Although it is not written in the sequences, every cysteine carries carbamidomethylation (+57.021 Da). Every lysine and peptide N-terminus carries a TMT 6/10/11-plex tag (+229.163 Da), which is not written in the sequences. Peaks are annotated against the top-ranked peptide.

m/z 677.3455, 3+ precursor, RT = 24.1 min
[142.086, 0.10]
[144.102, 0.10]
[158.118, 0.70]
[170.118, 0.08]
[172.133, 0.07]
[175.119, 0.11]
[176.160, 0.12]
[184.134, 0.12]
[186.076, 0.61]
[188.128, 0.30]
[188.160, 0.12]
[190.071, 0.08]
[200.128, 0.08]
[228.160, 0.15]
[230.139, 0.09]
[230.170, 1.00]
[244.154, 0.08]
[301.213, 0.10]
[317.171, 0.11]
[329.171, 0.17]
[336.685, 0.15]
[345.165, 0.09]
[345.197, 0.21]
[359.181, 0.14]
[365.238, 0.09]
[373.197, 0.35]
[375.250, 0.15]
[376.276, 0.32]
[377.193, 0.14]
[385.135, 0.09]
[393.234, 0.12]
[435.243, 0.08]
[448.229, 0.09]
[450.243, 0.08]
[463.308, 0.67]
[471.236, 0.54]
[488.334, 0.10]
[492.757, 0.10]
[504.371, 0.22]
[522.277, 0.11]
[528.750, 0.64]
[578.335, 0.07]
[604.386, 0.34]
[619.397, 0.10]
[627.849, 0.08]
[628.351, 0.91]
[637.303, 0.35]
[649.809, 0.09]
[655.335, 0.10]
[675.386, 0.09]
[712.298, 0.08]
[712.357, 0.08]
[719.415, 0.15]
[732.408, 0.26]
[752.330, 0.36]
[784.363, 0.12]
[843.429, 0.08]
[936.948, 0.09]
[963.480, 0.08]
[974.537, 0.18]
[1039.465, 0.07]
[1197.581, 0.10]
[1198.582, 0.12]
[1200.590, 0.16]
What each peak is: y1 +K at 376.28, y2 +S at 463.31, y3 +D at 578.34, y4 +P at 675.39, y5 +G at 732.41, y7 +LE at 974.54, b1 +D at 345.20, b5^2 at 336.69, b8^2 +GPD at 471.24, b9^2 +D at 528.75, b11^2 +LE at 649.81, b14^2 +GPD at 784.36, b5-NH3 at 655.34, b6-NH3 at 712.36, b9-NH3 at 1039.47, internal GPDD at 385.14, tag ion at 230.17
Peptide call: DGGGRGPDDLEGPDSK (almost certain)
PTMs: only the fixed ones | Calculated mass: 2029.0118 Da | Mass error: +1.4 ppm | Share of listed intensity explained: 36% | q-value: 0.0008 | Order not shown by the fragments: G2-R5, G6-D8, L10-E11

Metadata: Taxonomy: Mus musculus. The digestion used trypsin. Peptides were fragmented with HCD and the spectra were recorded on Q Exactive.